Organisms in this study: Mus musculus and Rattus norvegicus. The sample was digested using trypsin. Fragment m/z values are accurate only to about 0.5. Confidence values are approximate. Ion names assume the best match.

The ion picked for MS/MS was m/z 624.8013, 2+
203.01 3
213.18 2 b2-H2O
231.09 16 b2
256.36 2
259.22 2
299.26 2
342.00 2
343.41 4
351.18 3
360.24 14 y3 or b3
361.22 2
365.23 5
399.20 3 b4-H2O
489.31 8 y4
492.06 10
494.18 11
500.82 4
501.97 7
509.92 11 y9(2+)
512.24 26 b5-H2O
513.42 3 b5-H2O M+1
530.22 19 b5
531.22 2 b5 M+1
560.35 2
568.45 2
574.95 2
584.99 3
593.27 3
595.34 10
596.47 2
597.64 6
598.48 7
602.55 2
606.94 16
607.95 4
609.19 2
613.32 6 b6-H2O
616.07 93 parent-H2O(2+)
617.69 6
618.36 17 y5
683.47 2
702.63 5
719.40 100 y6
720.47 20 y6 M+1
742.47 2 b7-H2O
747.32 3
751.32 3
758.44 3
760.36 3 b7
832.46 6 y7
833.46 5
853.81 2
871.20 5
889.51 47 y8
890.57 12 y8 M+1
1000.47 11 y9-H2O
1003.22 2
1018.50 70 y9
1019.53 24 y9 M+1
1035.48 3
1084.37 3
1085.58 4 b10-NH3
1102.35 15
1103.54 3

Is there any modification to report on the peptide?
No, none to report.

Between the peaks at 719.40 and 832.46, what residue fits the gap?
For a gap of 113.06, the match is leucine or isoleucine (L/I), with residue mass 113.08.

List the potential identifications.
TEEGLTEENVK
Reliability: very strong